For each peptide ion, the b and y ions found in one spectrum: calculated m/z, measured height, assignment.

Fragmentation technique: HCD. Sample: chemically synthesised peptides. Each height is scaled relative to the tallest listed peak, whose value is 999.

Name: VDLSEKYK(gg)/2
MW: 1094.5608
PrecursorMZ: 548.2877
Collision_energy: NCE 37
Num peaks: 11
215.103 779 b2
261.156 460 y1
328.187 80 b3
415.219 40 b4
424.219 929 y2
552.314 669 y3
681.357 330 y4
768.389 999 y5
835.420 30 b7
881.473 340 y6
996.500 310 y7

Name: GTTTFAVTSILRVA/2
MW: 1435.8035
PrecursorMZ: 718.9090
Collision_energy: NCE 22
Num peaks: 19
189.123 100 y2
345.224 310 y3
361.172 80 b4
458.309 280 y4
508.240 130 b5
571.393 130 y5
579.277 150 b6
624.851 999 b12 2+
658.425 340 y6
674.385 320 b13 2+
678.346 220 b7
759.472 779 y7
779.393 150 b8
858.541 529 y8
929.578 709 y9
1076.646 340 y10
1092.594 90 b11
1177.694 100 y11
1248.695 120 b12

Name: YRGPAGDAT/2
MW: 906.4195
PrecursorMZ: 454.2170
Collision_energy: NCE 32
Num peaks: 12
120.066 360 y1
191.103 60 y2
273.145 20 b5 2+
301.656 20 b6 2+
320.172 70 b2
359.169 50 b7 2+
377.193 30 b3
394.688 10 b8 2+
545.283 110 b5
602.305 120 b6
717.331 999 b7
788.369 130 b8

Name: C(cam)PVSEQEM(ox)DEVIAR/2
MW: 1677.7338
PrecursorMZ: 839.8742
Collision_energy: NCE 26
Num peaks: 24
175.119 110 y1
246.156 230 y2
258.091 170 b2
357.159 999 b3
359.240 200 y3
444.191 200 b4
458.309 80 y4
573.234 140 b5
587.351 130 y5
661.798 70 y11 2+
701.292 100 b6
702.378 60 y6
711.332 110 y12 2+
759.859 340 y13 2+
830.335 90 b7
849.413 170 y7
978.456 300 y8
1092.397 40 b9
1106.515 300 y9
1221.440 30 b10
1235.557 210 y10
1320.508 60 b11
1322.589 699 y11
1421.658 100 y12

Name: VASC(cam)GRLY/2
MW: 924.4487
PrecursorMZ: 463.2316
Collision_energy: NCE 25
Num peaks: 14
171.113 330 b2
182.081 60 y1
258.145 40 b3
295.165 10 y2
334.663 50 y5 2+
372.695 10 b7 2+
378.179 270 y6 2+
413.697 70 y7 2+
508.288 170 y4
631.298 20 b6
668.318 160 y5
744.382 30 b7
755.350 999 y6
826.388 340 y7

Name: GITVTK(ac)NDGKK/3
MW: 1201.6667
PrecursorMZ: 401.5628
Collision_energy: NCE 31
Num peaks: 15
147.113 470 y1
171.113 250 b2
272.160 240 b3
275.208 30 y2
332.229 210 y3
366.206 60 y6 2+
371.229 190 b4
416.730 420 y7 2+
447.256 130 y4
466.264 80 y8 2+
516.788 70 y9 2+
561.299 420 y5
731.405 250 y6
832.452 999 y7
931.521 50 y8

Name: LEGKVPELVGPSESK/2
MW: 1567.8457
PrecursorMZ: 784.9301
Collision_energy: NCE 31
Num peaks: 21
147.113 10 y1
234.145 50 y2
243.134 70 b2
300.155 30 b3
428.250 160 b4
521.774 20 y10 2+
527.319 430 b5
547.272 90 y5
604.294 250 y6
624.372 10 b6
663.867 60 y13 2+
703.362 80 y7
728.388 20 y14 2+
753.414 10 b7
816.446 60 y8
866.498 30 b8
945.489 30 y9
965.567 30 b9
1042.542 999 y10
1141.610 160 y11
1326.726 40 y13